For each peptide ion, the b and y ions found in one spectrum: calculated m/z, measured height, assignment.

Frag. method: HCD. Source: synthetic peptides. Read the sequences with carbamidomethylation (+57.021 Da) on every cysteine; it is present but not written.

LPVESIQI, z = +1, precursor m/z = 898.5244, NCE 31
211.144	51	b2
260.160	22	y2
310.213	37	b3
373.245	4	y3
439.255	76	b4
526.287	100	b5
639.371	36	b6
767.430	29	b7
785.440	14	y7

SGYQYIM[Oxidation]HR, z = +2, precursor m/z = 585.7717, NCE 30
145.061	7	b2
175.119	28	y1
308.124	33	b3
312.178	26	y2
368.184	5	y5(2+)
432.213	10	y6(2+)
436.183	20	b4
459.213	37	y3
513.745	24	y7(2+)
542.256	15	y8(2+)
572.297	54	y4
599.246	12	b5
712.330	4	b6
735.361	100	y5
863.419	48	y6
1026.483	4	y7

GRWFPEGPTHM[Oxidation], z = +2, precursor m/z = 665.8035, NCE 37
166.053	42	y1
214.130	33	b2
303.112	57	y2
387.190	4	b6(2+)
400.209	16	b3
404.160	4	y3
415.701	9	b7(2+)
464.227	10	b8(2+)
501.213	6	y4
547.278	74	b4
558.234	14	y5
583.281	18	b10(2+)
637.293	5	y10(2+)
644.330	8	b5
773.373	81	b6
784.329	17	y7
830.394	97	b7
927.447	7	b8
1028.495	100	b9

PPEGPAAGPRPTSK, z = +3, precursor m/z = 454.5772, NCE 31
147.113	72	y1
195.113	5	b2
234.145	11	y2
324.155	7	b3
371.714	8	y7(2+)
381.177	10	b4
407.233	29	y8(2+)
465.743	7	b10(2+)
491.277	18	y10(2+)
514.270	7	b11(2+)
519.788	40	y11(2+)
549.267	16	b6
564.793	18	b12(2+)
584.309	26	y12(2+)
608.309	27	b13(2+)
620.304	19	b7
632.836	100	y13(2+)
685.399	12	y6
742.421	21	y7
813.458	10	y8
1038.569	12	y11

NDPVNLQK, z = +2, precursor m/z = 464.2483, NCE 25
147.113	5	y1
230.077	38	b2
275.171	3	y2
327.130	2	b3
349.713	70	y6(2+)
388.255	3	y3
407.227	6	y7(2+)
502.298	14	y4
540.241	1	b5
601.367	10	y5
653.325	1	b6
698.420	100	y6
781.384	1	b7
813.446	4	y7

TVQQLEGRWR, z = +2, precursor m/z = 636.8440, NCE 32
175.119	66	y1
201.123	50	b2
329.182	37	b3
352.185	6	y5(2+)
361.198	30	y2
457.241	23	b4
472.757	14	y7(2+)
536.786	100	y8(2+)
570.325	12	b5
574.321	50	y4
586.320	30	y9(2+)
699.367	6	b6
703.363	25	y5
816.448	27	y6
912.490	37	b8
944.506	28	y7
1072.565	33	y8
1098.569	19	b9

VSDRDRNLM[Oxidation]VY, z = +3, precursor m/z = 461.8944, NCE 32
182.081	41	y1
187.108	2	b2
281.150	4	y2
365.186	4	b6(2+)
422.207	33	b7(2+)
458.236	2	b4
463.724	1	y7(2+)
478.749	81	b8(2+)
541.774	1	y8(2+)
552.267	100	b9(2+)
573.263	5	b5
599.288	1	y9(2+)
601.801	5	b10(2+)
642.804	7	y10(2+)

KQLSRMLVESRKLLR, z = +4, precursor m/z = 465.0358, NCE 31
175.119	8	y1
257.161	1	b2
265.195	1	y4(2+)
288.203	1	y2
307.193	1	b5(2+)
343.245	1	y5(2+)
370.245	1	b3
372.713	1	b6(2+)
386.761	47	y6(2+)
401.287	1	y3
429.255	1	b7(2+)
443.587	1	b11(3+)
451.283	3	y7(2+)
457.277	3	b4
467.622	1	y11(3+)
478.789	1	b8(2+)
486.285	1	b12(3+)
496.633	8	y12(3+)
500.817	6	y8(2+)
523.980	1	b13(3+)
534.328	45	y13(3+)
543.310	4	b9(2+)
557.359	4	y9(2+)
561.675	1	b14(3+)
577.014	100	y14(3+)
622.879	3	y10(2+)
744.419	1	b6
744.446	1	y12(2+)

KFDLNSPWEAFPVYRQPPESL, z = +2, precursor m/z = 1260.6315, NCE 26
276.171	3	b2
391.198	30	b3
445.229	4	y4
504.282	17	b4
542.282	100	y5
618.325	14	b5
670.341	13	y6
705.357	48	b6
802.409	3	b7
826.442	21	y7
908.457	7	y15(2+)
951.973	3	y16(2+)
988.489	11	b8
989.505	25	y8
989.994	17	b16(2+)
1038.521	22	b17(2+)
1065.536	5	y18(2+)
1087.047	5	b18(2+)
1088.573	3	y9
1117.531	19	b9
1123.050	4	y19(2+)
1151.568	43	b19(2+)
1185.626	99	y10
1188.568	22	b10
1195.084	25	b20(2+)
1196.584	6	y20(2+)
1332.695	24	y11
1335.637	35	b11
1403.732	15	y12
1532.774	5	y13

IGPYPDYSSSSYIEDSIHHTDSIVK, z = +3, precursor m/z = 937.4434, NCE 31
147.113	8	y1
171.113	7	b2
246.181	8	y2
268.166	28	b3
400.219	3	y7(2+)
431.229	5	b4
446.297	14	y4
468.749	6	y8(2+)
561.324	4	y5
568.807	6	y10(2+)
626.320	3	y11(2+)
662.372	9	y6
747.383	4	y13(2+)
799.431	19	y7
872.431	4	y15(2+)
893.404	5	b8
915.947	9	y16(2+)
936.490	15	y8
959.463	12	y17(2+)
1002.979	19	y18(2+)
1084.511	18	y19(2+)
1136.606	23	y10
1142.024	13	y20(2+)
1190.551	100	y21(2+)
1251.633	8	y11
1272.082	8	y22(2+)
1380.675	14	y12
1493.759	7	y13
1656.823	4	y14

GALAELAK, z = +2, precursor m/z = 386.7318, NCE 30
129.066	42	b2
147.113	36	y1
218.150	14	y2
242.150	16	b3
322.703	15	y6(2+)
331.234	14	y3
358.221	17	y7(2+)
460.277	30	y4
531.314	100	y5
555.314	7	b6
644.398	58	y6

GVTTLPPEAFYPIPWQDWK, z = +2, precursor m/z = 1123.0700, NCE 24
147.113	1	y1
258.145	1	b3
333.192	3	y2
359.193	7	b4
448.219	1	y3
472.277	16	b5
569.329	2	b6
576.278	2	y4
762.357	1	y5
795.425	1	b8
838.909	1	y13(2+)
859.410	19	y6
866.462	2	b9
887.435	100	y14(2+)
943.977	3	y15(2+)
1013.530	2	b10
1069.547	11	y8
1176.594	4	b11
1232.610	5	y9
1379.678	4	y10
1386.730	4	b13
1450.715	3	y11
1669.862	1	b15
1676.811	4	y13
1773.864	42	y14